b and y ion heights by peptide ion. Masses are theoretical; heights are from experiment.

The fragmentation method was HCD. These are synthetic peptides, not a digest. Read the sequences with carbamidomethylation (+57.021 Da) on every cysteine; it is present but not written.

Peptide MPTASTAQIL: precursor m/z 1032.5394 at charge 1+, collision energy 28
132.10, 300 y1
229.10, 300 b2
245.19, 300 y2
330.15, 800 b3
373.24, 500 y3
401.19, 1999 b4
488.22, 2099 b5
589.27, 1800 b6
660.30, 3401 b7
788.36, 9999 b8
901.44, 6298 b9

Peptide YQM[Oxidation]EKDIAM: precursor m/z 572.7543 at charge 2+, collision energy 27
150.06, 9999 y1
221.10, 7367 y2
292.13, 6054 b2
406.17, 1842 b6^2
439.16, 1578 b3
449.21, 2106 y4
462.71, 1316 b7^2
491.22, 1842 y8^2
498.23, 1578 b8^2
568.21, 1316 b4
577.30, 1053 y5
696.30, 526 b5
706.34, 1316 y6
811.33, 5263 b6
853.38, 7895 y7
924.41, 6576 b7
981.44, 526 y8
995.45, 5000 b8

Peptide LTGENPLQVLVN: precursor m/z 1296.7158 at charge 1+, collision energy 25
515.25, 700 b5
572.34, 500 y5
612.30, 500 b6
725.38, 1400 b7
782.48, 2500 y7
853.44, 3899 b8
896.52, 400 y8
952.51, 9999 b9
1065.59, 6401 b10
1082.58, 200 y10
1164.66, 5898 b11

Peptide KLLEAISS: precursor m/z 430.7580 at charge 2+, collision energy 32
106.05, 6699 y1
193.08, 9999 y2
242.19, 600 b2
355.27, 1400 b3
378.24, 200 b7^2
484.31, 1100 b4
555.35, 7797 b5
668.43, 3601 b6
755.47, 500 b7

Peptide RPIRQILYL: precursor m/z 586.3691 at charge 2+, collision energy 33
132.10, 1200 y1
254.16, 400 b2
262.18, 600 b4^2
295.17, 5497 y2
326.21, 2099 b5^2
367.25, 700 b3
382.75, 1500 b6^2
408.25, 300 y3
439.29, 3798 b7^2
508.32, 400 y8^2
520.82, 4799 b8^2
523.35, 900 b4
764.49, 200 b6
805.49, 700 y6
877.57, 500 b7
918.58, 500 y7
1015.63, 9999 y8

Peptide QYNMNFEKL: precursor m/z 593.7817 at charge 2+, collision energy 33
132.10, 2208 y1
260.20, 9999 y2
292.13, 1299 b2
389.24, 2467 y3
406.17, 909 b3
528.23, 1948 b8^2
536.31, 3117 y4
650.35, 4416 y5
781.39, 2077 y6
895.43, 4804 y7
1058.50, 1688 y8

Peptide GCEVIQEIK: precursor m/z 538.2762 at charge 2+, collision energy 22
147.11, 1999 y1
218.06, 7402 b2
260.20, 900 y2
347.10, 3999 b3
389.24, 1300 y3
429.75, 200 y7^2
446.17, 3000 b4
509.77, 1200 y8^2
517.30, 3100 y4
559.25, 1400 b5
630.38, 6201 y5
687.31, 500 b6
729.45, 5297 y6
816.36, 600 b7
858.49, 9999 y7
929.44, 1300 b8

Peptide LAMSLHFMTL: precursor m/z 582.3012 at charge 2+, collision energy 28
132.10, 3100 y1
185.13, 8197 b2
233.15, 6401 y2
400.71, 800 b7^2
490.24, 500 y8^2
516.29, 300 b5
516.75, 600 b9^2
648.32, 2099 y5
653.34, 1300 b6
761.40, 1200 y6
800.41, 2800 b7
931.45, 3999 b8
979.47, 9999 y8
1032.50, 2800 b9
1050.51, 5297 y9